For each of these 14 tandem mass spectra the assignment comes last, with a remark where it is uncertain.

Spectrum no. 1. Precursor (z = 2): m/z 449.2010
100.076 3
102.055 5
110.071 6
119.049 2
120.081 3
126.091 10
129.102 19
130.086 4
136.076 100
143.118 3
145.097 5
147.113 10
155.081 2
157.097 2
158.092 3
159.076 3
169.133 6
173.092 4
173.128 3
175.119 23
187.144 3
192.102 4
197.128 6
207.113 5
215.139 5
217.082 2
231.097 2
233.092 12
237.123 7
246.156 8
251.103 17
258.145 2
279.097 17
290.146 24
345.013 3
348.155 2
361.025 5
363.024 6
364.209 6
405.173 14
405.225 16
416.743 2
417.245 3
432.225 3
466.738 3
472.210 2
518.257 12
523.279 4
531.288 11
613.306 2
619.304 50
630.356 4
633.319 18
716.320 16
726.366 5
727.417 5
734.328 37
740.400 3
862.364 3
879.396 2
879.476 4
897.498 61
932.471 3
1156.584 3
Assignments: y1 +R (175.119), y2 +D (290.146), y3 +D (405.173), y4 +L (518.257), y5 +T (619.304), y6 +D (734.328), b2 +YD (279.097), y1-NH3 (158.092), y6-H2O (716.320), a2 (251.103), internal-TL-CO (187.144), internal-TL-H2O (197.128), internal-TL (215.139), internal-DT (217.082), Y immonium (136.076)
Peptide candidates:
1) YDTLDDR (probable, 95%)
Modified residues: none
Chemical formula: C37H56N10O16
Calculated monoisotopic mass: 896.3876 Da
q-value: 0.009

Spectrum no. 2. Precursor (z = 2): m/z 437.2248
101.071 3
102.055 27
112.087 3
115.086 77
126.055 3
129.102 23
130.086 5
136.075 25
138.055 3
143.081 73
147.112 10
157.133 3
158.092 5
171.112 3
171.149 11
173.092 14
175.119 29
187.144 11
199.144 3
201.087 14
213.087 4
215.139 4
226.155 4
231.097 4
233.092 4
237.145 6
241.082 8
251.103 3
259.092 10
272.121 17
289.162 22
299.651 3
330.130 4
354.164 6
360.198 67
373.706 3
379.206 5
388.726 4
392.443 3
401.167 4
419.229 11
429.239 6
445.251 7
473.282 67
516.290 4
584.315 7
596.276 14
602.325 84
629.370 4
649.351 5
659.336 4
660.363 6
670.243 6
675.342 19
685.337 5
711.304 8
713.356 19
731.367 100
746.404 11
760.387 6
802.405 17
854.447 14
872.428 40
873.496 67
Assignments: y1 +R (175.119), y2 +N (289.162), y3 +A (360.198), y4 +L (473.282), y4++ (237.145), y5 +E (602.325), y6 +E (731.367), y7 +A (802.405), b2 +AA (143.081), b3 +E (272.121), b4 +E (401.167), y1-NH3 (158.092), y5-H2O (584.315), y6-H2O (713.356), a2 (115.086), internal-AE-CO (173.092), internal-AE (201.087), internal-EE-CO (231.097), internal-EE-H2O (241.082), internal-EE (259.092), internal-AEE (330.130), E immonium (102.055), R-NH3 immonium (112.087)
Peptide candidates:
1) AAEELANR (confident, 98%)
Modified residues: none
Chemical formula: C35H60N12O14
Calculated monoisotopic mass: 872.4352 Da
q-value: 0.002

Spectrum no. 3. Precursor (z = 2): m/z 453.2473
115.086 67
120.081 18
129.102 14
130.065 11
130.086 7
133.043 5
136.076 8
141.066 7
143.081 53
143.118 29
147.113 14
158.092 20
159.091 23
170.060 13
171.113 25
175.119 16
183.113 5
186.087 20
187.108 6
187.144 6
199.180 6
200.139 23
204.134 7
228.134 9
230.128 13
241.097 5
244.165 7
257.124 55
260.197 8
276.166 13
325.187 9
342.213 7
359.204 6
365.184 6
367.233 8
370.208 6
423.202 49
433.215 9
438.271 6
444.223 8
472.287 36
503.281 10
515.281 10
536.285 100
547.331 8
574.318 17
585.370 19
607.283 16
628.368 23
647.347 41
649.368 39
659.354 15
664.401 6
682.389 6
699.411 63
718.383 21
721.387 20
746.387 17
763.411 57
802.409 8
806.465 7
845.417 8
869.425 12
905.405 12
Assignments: y1 +R (175.119), y2 +T (276.166), y3 +M(+15.99) (423.202), y4 +L (536.285), y5 +L (649.368), y5++ (325.187), y6 +N (763.411), b2 +AA (143.081), b3 +N (257.124), b4 +L (370.208), y1-NH3 (158.092), y3-CH4SO (359.204), y4-CH4SO (472.287), y5-CH4SO (585.370), y6-CH4SO (699.411), y6-NH3 (746.387), a2 (115.086), a4 (342.213), internal-AN (186.087), internal-NL-CO (200.139), internal-NL (228.134)
Peptide candidates:
1) AANLLM(+15.99)TR (probable, 95%)
Modified residues: oxidation on M6
Chemical formula: C37H68N12O12S
Calculated monoisotopic mass: 904.4800 Da
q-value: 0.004

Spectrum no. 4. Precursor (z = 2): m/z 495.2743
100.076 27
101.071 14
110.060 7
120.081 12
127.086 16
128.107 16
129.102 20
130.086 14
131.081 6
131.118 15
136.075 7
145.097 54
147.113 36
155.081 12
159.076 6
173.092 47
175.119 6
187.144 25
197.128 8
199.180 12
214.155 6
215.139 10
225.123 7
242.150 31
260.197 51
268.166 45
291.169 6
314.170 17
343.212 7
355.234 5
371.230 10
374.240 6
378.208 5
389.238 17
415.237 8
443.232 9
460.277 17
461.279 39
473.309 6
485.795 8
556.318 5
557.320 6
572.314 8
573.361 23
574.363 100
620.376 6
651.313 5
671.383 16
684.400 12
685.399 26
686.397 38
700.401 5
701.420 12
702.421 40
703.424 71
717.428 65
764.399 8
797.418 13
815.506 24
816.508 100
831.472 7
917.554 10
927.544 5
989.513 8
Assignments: y1 +K (147.113), y2 +L (260.197), y3 +N (374.240), y4 +V (473.309), y5 +F (620.376), y6 +P (717.428), y7 +N (831.472), b2 +AS (159.076), y1-H2O (129.102), y1-NH3 (130.086), y6-NH3 (700.401), a2 (131.081), F immonium (120.081)
Peptide candidates:
1) ASNPFVNLK (confident, 98%)
Modified residues: none
Chemical formula: C45H72N12O13
Calculated monoisotopic mass: 988.5342 Da
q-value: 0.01

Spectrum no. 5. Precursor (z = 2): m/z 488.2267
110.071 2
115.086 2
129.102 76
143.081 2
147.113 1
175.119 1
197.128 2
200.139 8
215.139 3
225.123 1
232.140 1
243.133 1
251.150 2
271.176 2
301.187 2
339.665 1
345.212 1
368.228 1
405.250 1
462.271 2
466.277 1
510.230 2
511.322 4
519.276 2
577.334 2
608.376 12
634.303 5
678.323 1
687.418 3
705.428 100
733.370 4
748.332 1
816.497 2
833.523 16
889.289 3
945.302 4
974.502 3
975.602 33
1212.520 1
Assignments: no ion series assigned
Peptide candidates: none found

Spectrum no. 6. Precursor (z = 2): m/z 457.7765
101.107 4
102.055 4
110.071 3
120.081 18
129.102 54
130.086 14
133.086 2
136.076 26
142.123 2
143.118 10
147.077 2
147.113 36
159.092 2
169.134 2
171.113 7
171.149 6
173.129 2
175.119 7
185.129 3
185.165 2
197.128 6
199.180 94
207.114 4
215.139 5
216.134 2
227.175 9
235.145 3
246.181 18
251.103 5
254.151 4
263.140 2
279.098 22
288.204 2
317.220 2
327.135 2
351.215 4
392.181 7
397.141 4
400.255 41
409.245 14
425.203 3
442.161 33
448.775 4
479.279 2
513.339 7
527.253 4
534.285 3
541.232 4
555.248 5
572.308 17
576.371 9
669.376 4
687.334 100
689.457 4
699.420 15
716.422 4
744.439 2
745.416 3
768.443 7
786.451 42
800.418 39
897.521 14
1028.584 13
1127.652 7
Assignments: y1 +K (147.113), y2 +V (246.181), y4 +PG (400.255), y5 +L (513.339), y6 +W (699.420), y7 +S (786.451), b2 +KS (216.134), b6 (669.376), b7 +V (768.443), y1-H2O (129.102), y1-NH3 (130.086), a1 (101.107), precursor-H2O++ (448.775), internal-PGV (254.151), W immonium (159.092)
Peptide candidates:
1) KSWLPGVK (possible, 45%)
2) KSWIPGVK (possible, 45%)

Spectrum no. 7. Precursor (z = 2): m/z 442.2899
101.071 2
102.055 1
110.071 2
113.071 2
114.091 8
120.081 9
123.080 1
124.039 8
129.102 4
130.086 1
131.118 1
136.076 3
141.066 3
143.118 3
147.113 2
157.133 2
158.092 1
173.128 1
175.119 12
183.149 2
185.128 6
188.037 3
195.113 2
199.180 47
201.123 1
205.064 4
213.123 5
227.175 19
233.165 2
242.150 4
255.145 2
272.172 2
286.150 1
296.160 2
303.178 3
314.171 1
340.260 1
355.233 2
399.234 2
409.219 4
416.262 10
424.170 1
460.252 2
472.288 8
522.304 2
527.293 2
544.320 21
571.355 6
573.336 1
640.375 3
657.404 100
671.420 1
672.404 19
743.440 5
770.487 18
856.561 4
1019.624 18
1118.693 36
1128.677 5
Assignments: y1 +R (175.119), y2 +Q (303.178), y3 +L (416.262), y4 +Q (544.320), y5 +L (657.404), y6 +I (770.487), b2 +II (227.175), b3 +L (340.260), y1-NH3 (158.092), y2-NH3 (286.150), y3-NH3 (399.234), y4-NH3 (527.293), y5-NH3 (640.375), a2 (199.180), internal-LQ (242.150), internal-ILQ (355.233), Q immonium (101.071)
Peptide candidates:
1) IILQLQR (probable, 90%)
Modified residues: none
Chemical formula: C40H74N12O10
Calculated monoisotopic mass: 882.5651 Da
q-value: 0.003

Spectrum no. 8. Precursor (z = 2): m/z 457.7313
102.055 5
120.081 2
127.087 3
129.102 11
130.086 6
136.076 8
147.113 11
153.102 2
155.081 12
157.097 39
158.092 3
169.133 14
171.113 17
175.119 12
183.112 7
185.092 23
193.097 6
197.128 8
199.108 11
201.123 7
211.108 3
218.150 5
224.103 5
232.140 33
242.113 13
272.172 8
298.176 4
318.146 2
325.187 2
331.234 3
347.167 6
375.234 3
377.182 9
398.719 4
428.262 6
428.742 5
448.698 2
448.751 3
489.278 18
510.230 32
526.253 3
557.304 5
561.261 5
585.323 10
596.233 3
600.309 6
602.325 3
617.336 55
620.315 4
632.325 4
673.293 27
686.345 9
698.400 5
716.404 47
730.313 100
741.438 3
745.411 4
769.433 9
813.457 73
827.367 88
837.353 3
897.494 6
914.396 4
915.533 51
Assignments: y1 +R (175.119), y2 +P (272.172), y4 +GV (428.262), y5 +E (557.304), y6 +E (686.345), y1-NH3 (158.092), b2-H2O (211.108), a1 (102.055), a2 (201.123)
Peptide candidates:
1) EVEEGVPR (likely, 80%)

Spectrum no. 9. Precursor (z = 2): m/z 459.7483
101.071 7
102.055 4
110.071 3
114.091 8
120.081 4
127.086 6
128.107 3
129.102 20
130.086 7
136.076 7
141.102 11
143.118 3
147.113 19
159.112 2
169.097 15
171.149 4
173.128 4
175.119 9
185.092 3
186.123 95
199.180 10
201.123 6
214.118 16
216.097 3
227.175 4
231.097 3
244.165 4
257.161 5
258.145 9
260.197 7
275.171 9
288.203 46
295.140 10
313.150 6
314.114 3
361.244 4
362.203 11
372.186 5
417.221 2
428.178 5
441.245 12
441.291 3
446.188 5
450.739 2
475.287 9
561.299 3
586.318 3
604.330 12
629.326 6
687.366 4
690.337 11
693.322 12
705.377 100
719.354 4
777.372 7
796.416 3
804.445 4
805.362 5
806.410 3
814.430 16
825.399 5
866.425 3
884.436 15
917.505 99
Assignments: y1 +K (147.113), y2 +L (260.197), y3 +T (361.244), y4 +N (475.287), y5 +E (604.330), y6 +T (705.377), y7 +V (804.445), b2 +NV (214.118), y1-H2O (129.102), y1-NH3 (130.086), y5-H2O (586.318), y6-H2O (687.366), a2 (186.123), precursor-H2O++ (450.739), internal-TENT (446.188), E immonium (102.055)
Peptide candidates:
1) NVTENTLK (confident, 99%)
Modified residues: none
Chemical formula: C38H67N11O15
Calculated monoisotopic mass: 917.4818 Da
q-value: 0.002

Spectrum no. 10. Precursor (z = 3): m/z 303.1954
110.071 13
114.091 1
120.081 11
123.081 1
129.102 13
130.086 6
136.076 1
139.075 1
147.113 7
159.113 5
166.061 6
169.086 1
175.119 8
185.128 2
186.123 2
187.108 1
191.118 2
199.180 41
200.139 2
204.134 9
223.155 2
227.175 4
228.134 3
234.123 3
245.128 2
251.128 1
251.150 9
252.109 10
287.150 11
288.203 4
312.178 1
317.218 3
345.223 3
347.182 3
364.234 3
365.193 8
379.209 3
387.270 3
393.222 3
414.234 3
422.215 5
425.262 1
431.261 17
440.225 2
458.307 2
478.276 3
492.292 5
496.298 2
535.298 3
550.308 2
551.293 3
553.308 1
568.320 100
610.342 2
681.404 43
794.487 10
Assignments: y1 +K (147.113), y2 +G (204.134), y3 +L (317.218), y3++ (159.113), y4 +N (431.261), y5 +H (568.320), y6 +I (681.404), y7 +I (794.487), b2 +LI (227.175), y1-H2O (129.102), y1-NH3 (130.086), y2-H2O (186.123), y2-NH3 (187.108), y4-NH3 (414.234), y5-NH3 (551.293), a2 (199.180), internal-NL-CO (200.139), internal-IH-CO (223.155), internal-NL (228.134), internal-IH (251.150), internal-HN (252.109), internal-IIH (364.234), internal-IHN (365.193), internal-HNLG (422.215), internal-IIHN (478.276), H immonium (110.071)
Peptide candidates:
1) LIIHNLGK (confident, 99%)
Modified residues: none
Chemical formula: C42H74N12O10
Calculated monoisotopic mass: 906.5651 Da
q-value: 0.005

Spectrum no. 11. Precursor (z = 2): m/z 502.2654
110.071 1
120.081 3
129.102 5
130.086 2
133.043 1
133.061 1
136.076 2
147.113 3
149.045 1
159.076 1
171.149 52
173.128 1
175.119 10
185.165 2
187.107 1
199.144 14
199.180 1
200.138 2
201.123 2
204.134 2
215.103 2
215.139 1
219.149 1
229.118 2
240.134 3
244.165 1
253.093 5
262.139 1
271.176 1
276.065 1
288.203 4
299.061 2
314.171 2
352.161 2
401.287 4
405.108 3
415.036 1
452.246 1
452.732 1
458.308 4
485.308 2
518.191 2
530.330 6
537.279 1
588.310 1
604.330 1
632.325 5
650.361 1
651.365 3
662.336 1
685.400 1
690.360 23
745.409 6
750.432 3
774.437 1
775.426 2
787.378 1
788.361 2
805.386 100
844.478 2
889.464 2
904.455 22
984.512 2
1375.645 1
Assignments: y1 +R (175.119), y2 +I (288.203), y3 +I (401.287), y4 +E (530.330), y5 +C(+57.02) (690.360), y6 +D (805.386), y7 +V (904.455), y7++ (452.732), b2 +VV (199.144), b3 +D (314.171), y2-NH3 (271.176), y6-H2O (787.378), y6-NH3 (788.361), a2 (171.149), internal-VD-CO (187.107), internal-VD (215.103), internal-DC(+57.02) (276.065), internal-DC(+57.02)E (405.108), internal-DC(+57.02)EI (518.191), C(cam) immonium (133.043)
Peptide candidates:
1) VVDC(+57.02)EIIR (confident, 98%)
Modified residues: carbamidomethylation on C4
Chemical formula: C42H74N12O14S
Calculated monoisotopic mass: 1002.5168 Da
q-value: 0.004

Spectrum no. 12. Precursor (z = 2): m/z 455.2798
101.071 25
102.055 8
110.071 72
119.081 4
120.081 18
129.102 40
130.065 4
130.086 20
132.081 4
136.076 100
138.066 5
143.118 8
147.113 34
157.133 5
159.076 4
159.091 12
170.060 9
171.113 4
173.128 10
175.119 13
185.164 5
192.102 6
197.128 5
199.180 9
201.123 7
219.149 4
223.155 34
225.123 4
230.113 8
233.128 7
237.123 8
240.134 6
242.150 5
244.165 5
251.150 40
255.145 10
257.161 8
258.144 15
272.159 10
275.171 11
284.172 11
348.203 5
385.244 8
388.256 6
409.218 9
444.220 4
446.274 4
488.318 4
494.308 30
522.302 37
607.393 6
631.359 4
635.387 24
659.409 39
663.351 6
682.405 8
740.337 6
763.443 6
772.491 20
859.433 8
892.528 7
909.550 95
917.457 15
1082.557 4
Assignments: y1 +K (147.113), y2 +Q (275.171), y3 +L (388.256), y6 +SAL (659.409), y7 +L (772.491), b2 +HL (251.150), b4 +SA (409.218), b5 +L (522.302), b6 +L (635.387), b7 +Q (763.443), y1-H2O (129.102), y1-NH3 (130.086), y2-H2O (257.161), y2-NH3 (258.144), a2 (223.155), a5 (494.308), a6 (607.393), precursor-H2O++ (446.274), precursor (909.550), internal-LSA (272.159), internal-LSAL (385.244), Q immonium (101.071), H immonium (110.071)
Peptide candidates:
1) HLSALLQK (probable, 95%)
Modified residues: none
Chemical formula: C41H72N12O11
Calculated monoisotopic mass: 908.5444 Da
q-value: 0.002

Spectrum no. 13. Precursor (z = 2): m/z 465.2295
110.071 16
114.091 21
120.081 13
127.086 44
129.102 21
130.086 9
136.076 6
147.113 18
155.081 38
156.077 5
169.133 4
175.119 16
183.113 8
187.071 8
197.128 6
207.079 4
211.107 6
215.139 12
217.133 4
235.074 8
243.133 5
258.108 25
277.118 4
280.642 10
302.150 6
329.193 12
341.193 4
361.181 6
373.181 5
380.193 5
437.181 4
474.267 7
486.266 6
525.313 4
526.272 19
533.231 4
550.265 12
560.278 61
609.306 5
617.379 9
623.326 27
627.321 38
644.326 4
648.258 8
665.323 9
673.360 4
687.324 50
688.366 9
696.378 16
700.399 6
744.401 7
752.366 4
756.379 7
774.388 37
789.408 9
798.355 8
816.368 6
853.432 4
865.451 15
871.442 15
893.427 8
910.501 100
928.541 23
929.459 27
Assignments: y1 +R (175.119), y3 +M(+15.99)D (437.181), y4 +L (550.265), y5 +H (687.324), y6 +E (816.368), b2 +LE (243.133), b3 +H (380.193), y3-CH4SO (373.181), y4-CH4SO (486.266), y5-CH4SO (623.326), y6-CH4SO (752.366), y6-H2O (798.355), a2 (215.139), H immonium (110.071)
Peptide candidates:
1) LEHLM(+15.99)DR (probable, 85%)
Modified residues: oxidation on M5
Chemical formula: C38H64N12O13S
Calculated monoisotopic mass: 928.4437 Da
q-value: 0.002

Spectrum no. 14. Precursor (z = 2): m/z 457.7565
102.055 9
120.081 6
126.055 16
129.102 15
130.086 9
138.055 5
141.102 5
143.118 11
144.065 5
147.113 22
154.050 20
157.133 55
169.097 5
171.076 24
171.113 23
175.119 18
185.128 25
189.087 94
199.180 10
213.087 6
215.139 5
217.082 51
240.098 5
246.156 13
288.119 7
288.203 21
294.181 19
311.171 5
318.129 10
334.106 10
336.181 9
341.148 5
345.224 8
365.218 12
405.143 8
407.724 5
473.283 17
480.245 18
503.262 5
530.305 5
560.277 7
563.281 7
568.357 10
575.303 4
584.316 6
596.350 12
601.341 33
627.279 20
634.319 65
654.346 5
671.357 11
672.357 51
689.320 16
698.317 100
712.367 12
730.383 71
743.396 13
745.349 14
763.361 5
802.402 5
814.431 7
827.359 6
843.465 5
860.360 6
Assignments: y1 +R (175.119), y2 +A (246.156), y3 +V (345.224), y4 +Q (473.283), y5 +Q (601.341), y6 +E (730.383), y7 +L (843.465), b2 +AL (185.128), y5-NH3 (584.316), y6-H2O (712.367), a2 (157.133), E immonium (102.055)
Peptide candidates:
1) ALEQQVAR (confident, 98%)
Modified residues: none
Chemical formula: C38H67N13O13
Calculated monoisotopic mass: 913.4981 Da
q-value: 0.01

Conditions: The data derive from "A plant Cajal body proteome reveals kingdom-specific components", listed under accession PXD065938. Material from Nicotiana benthamiana was analysed. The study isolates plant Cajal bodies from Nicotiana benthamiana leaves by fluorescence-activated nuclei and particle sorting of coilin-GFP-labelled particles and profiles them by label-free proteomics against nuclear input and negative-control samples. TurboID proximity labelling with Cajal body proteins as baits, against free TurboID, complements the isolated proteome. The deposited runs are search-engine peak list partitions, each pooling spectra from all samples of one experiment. Digestion enzyme: trypsin. Where isotope peaks gave a fragment's charge, it was converted to its singly charged m/z.